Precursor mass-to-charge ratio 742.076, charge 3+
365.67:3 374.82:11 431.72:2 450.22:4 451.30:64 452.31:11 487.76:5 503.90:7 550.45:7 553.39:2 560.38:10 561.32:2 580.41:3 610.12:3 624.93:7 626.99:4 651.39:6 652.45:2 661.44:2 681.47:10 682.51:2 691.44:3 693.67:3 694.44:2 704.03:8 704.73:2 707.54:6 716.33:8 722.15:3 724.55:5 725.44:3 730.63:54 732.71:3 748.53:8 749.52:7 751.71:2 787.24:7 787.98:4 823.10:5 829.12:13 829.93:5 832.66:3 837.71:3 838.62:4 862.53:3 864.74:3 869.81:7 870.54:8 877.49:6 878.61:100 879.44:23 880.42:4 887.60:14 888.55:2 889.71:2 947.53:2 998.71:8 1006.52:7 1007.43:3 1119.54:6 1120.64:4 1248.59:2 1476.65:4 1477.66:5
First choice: (+304.21)-SEGLWEIENNPTVK(+304.21) (99%)
Mods: a TMTpro tag on the N-terminus and a TMTpro tag on K14
Monoisotopic mass: 2223.2032 Da
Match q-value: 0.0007
Protein's organism: Homo sapiens
Neutral mass: 2223.206 Da
Cleavage: one end was not made by the enzyme
Residues whose order the peaks leave open: S1-L4
Ion assignments: 878.61 b13-H2O++ | 451.30 y1 | 887.60 b13++ | 829.12 b12-H2O++ | 374.82 y4++ | 452.31 y1 13C | 560.38 b7++ or b3-H2O | 748.53 y4 | 624.93 b8++ | 1006.52 b6 | 550.45 y2 | 877.49 b5 | 1119.54 b7 | 651.39 y3 | 1476.65 b10 | 1120.64 b7 13C | 691.44 b4 | 862.53 y5 | 1007.43 b6 13C | 1248.59 b8 | 652.45 y3 13C | 553.39 y7++

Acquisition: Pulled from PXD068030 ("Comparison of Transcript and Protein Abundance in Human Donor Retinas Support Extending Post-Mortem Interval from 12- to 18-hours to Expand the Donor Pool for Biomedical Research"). The biological source of the sample is Homo sapiens. Proteolysis was carried out with trypsin. The peptide ions were fragmented by CID; the mass spectrometer was Orbitrap Eclipse. Expect fragment mass errors of up to 0.5 m/z.